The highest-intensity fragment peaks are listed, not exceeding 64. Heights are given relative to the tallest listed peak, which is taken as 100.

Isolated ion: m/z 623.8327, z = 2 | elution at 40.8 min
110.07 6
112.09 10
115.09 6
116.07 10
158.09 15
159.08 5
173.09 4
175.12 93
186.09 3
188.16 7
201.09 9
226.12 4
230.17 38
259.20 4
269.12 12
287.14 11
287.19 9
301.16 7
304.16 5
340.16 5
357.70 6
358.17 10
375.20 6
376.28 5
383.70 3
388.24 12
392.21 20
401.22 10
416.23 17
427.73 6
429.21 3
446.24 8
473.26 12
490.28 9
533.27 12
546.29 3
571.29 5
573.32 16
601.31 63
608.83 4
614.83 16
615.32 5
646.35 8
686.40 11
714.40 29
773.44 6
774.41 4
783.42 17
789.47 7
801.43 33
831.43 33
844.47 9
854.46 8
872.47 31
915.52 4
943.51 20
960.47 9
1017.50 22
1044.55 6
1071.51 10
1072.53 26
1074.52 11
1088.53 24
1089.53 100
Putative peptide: [+229.1629]-GGQ[+0.9840]QLASAER 0.55 or [+229.1629]-GGQ[+0.9840]QLAASER 0.15 or [+229.1629]-GQ[+0.9840]GQLAASER 0.05
Precursor neutral mass: 1245.651 Da
Peak annotations for the leading candidate:
y1 175.12
b4 601.31
intact tag 230.17
b7 872.47
b5 714.40
b8 943.51
a4 573.32
precursor-18^2 614.83
y1-17 158.09
b3 473.26
y5 533.27
a5 686.40
y2-17 287.14
immonium R-17 112.09
y3-17 358.17
b1 287.19
y9 960.47
a7 844.47
internal AE 201.09
y6 646.35
b7-18 854.46
y3 375.20
precursor-17^2 615.32
y2 304.16
internal AS 159.08
a1 259.20
internal AE-28 173.09
y7 774.41

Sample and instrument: Source organism: Homo sapiens. Conditions of this sample: strain: HEK293; material: cell lysate; treatment: anti-myc co-immunoprecipitation (PMP22 bait); extract: anti-myc immunoprecipitate; method: TMT 6-plex, MudPIT LC-MS/MS. For digestion, trypsin was used. Method used for fragmentation: HCD.